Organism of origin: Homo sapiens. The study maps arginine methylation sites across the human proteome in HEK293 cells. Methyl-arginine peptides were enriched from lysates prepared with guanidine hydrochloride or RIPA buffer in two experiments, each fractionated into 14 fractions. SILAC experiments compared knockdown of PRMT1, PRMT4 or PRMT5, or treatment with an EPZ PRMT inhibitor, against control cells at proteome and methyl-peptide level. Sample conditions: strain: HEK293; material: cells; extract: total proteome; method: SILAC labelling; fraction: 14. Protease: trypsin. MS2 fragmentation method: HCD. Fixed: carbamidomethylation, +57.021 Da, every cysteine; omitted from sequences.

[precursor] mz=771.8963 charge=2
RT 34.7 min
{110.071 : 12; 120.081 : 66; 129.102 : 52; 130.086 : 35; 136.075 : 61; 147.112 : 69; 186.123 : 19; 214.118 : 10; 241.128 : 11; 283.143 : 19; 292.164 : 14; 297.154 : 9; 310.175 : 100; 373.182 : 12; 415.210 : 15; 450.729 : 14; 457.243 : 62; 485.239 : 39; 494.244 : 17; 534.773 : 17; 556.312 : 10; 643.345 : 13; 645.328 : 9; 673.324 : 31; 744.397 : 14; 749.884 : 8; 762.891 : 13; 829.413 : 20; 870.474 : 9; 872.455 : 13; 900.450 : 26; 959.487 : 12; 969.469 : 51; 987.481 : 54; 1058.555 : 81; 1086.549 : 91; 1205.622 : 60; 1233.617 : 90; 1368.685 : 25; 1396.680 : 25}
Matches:
  TRDGGSVVGASVFYK (confidence 99%)
Modified residues: none; Theoretical neutral mass: 1541.7838 Da; Precursor mass error: -3.7 ppm; Intensity explained: 93%; Source protein: C-Jun-amino-terminal kinase-interacting protein 4 (SPAG9, O60271); Neutral mass: 1541.778 Da
Ions assigned: imm. F (120.08), y1-18 (129.10), y1-17 (130.09), imm. Y (136.08), y1 (147.11), b2-17 (241.13), y2-18 (292.16), y2 (310.18), b3 (373.18), b9^2 (415.21), b10^2 (450.73), y3 (457.24), b11-18^2 (485.24), b11^2 (494.24), b12-18^2 (534.77), y4 (556.31), y5 (643.35), a7 (645.33), b7 (673.32), precursor-18^2 (762.89), b9 (829.41), y8 (870.47), a10 (872.46), b10 (900.45), a11 (959.49), b11-18 (969.47), b11 (987.48), a12 (1058.56), b12 (1086.55), a13 (1205.62), b13 (1233.62), a14 (1368.69), b14 (1396.68)